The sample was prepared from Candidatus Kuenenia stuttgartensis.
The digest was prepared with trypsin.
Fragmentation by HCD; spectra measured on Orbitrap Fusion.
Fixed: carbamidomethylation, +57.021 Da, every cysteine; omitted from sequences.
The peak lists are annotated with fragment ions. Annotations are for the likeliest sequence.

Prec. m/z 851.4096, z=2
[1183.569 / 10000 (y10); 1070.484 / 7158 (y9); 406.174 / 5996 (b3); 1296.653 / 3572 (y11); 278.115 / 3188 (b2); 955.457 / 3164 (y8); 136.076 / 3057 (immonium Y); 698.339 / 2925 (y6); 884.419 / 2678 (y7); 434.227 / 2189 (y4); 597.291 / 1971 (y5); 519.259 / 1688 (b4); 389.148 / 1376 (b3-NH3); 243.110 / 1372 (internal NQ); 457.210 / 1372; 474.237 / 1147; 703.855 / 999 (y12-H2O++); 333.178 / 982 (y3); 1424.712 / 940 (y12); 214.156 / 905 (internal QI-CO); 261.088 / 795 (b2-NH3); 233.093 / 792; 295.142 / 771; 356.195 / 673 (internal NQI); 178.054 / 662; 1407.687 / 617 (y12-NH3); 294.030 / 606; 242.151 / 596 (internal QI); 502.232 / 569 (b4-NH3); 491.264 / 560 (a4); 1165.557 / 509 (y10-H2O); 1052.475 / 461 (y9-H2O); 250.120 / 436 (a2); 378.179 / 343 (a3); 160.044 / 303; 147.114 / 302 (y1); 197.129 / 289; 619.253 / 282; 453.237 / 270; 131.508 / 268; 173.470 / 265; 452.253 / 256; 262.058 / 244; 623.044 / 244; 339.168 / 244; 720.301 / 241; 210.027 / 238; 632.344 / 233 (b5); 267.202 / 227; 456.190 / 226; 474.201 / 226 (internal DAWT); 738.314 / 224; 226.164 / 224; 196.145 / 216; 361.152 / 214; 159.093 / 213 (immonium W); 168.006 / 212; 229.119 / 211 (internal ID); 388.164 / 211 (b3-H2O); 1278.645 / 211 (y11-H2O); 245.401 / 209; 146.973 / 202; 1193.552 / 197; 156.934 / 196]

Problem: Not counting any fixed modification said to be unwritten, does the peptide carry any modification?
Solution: None.

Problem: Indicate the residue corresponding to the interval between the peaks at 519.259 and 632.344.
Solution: Gap 113.085: leucine or isoleucine (L/I), residue mass 113.084.

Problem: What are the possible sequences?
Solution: YNQIIDAWTYTGEK - confident

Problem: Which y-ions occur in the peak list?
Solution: y1, y3, y4, y5, y6, y7, y8, y9, y10, y11 and y12.